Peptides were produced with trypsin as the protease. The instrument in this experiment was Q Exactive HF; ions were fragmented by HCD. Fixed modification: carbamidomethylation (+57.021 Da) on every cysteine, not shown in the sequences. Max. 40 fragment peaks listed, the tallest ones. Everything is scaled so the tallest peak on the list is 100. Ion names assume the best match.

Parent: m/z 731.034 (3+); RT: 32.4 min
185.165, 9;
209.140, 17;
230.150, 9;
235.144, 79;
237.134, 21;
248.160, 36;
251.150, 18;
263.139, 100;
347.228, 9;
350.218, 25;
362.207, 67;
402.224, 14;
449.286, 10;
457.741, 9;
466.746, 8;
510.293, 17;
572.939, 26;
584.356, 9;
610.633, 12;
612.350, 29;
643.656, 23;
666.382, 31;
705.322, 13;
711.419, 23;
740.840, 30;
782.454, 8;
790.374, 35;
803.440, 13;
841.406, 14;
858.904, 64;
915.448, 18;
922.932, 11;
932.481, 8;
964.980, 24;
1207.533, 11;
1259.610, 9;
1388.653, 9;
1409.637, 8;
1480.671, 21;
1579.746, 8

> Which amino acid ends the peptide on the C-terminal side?
K, that is, lysine.

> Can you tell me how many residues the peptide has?
19 residues long.

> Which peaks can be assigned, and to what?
{"b2": 263.139, "a2": 235.144, "b3": 362.207, "y15++": 858.904, "y2": 248.160, "y14++": 790.374, "y6": 666.382, "y13++": 740.840, "b5": 612.350, "VIH internal": 350.218, "y17++": 964.980, "b6": 711.419, "y17+++": 643.656, "HV internal": 237.134, "y13": 1480.671, "IH internal": 251.150, "y16++": 915.448, "HV-CO internal": 209.140, "y4": 510.293, "y7++": 402.224, "b15++": 841.406, "y7": 803.440, "y12++": 705.322, "y16+++": 610.633, "y10": 1207.533, "b16++": 922.932, "VVIH internal": 449.286, "y3": 347.228, "y8-H2O++": 457.741, "y2-H2O": 230.150, "b12": 1388.653, "b11": 1259.610, "a5": 584.356, "b7": 782.454, "y12": 1409.637, "y14": 1579.746, "y8": 932.481, "y8++": 466.746}

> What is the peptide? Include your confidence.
{"YVVIHVATTCDEHGVYVTK": 0.99}